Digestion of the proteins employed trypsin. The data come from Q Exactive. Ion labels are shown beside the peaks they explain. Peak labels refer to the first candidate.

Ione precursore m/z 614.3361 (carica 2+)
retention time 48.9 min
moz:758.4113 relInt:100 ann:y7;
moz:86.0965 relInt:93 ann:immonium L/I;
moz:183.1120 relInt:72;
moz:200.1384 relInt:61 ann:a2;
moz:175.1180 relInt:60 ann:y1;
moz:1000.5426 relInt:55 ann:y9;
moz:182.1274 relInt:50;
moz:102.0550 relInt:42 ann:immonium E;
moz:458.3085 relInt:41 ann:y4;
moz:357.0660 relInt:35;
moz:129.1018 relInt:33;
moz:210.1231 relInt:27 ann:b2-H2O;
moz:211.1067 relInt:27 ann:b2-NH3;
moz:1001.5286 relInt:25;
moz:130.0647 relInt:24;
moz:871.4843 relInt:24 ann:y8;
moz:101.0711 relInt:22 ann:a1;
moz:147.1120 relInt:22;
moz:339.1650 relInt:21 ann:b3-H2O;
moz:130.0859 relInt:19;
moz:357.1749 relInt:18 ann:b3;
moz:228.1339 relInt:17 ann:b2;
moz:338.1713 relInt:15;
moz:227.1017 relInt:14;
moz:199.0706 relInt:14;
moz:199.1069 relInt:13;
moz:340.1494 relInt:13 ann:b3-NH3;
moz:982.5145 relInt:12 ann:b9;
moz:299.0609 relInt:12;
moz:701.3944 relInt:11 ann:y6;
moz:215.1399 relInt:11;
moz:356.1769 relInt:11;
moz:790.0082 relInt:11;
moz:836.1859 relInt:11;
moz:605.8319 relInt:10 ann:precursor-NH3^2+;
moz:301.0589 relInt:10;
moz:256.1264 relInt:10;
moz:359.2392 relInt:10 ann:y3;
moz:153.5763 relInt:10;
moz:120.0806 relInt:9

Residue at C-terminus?
R = arginine.

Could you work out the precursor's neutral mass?
Applying (m/z − 1.00728) × 2 yields 1226.658 Da.

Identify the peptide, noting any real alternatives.
QVEIGQDVLAR
Reliability: 99%

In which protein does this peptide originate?
Exodeoxyribonuclease 7 large subunit (xseA, A0A0K2GHV3), residues 386 to 396.

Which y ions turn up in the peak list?
y1, y3, y4, y6, y7, y8 and y9.